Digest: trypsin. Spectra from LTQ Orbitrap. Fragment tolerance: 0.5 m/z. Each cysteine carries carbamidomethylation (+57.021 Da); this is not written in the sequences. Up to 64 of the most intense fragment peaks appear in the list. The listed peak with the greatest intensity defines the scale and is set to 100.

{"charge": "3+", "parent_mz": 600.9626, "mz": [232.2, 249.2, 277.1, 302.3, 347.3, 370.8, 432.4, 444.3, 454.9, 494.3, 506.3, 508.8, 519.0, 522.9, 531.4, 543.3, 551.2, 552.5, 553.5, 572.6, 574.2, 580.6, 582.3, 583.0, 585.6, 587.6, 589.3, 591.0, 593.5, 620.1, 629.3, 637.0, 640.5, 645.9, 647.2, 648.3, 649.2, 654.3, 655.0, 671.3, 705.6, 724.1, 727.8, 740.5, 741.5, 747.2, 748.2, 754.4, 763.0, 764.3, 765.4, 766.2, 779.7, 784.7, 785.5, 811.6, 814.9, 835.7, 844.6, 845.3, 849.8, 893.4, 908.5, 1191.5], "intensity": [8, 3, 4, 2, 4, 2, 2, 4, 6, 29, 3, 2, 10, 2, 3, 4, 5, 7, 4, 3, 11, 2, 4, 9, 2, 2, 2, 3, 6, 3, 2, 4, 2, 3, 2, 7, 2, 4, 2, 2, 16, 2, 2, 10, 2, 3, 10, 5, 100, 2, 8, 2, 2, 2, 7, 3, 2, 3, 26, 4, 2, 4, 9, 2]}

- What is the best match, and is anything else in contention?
  IYDNMQKPAFVFDGR
Confidence: almost certain, 99%
Competing matches: none close

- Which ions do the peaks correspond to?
  y13++ 763.0; y4 494.3; y14++ 844.6; y12++ 705.6; y10-H2O++ or y10-NH3++ 574.2; b6-NH3 748.2; y6 740.5; y9++ 519.0; y8 908.5; y10++ 583.0; b6 765.4; y2 232.2; y11++ 648.3; b13++ 785.5; y8++ 454.9; y5 593.5; b2 277.1; y3 347.3; b7 893.4; b9++ 531.4; a2 249.2; b4 506.3; y7 811.6; y6 M+1 741.5; b6 M+1 766.2

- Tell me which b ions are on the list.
  b2, b4, b6, b7, b9 and b13.

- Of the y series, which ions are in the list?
  y2, y3, y4, y5, y6, y7, y8, y9, y10, y11, y12, y13 and y14.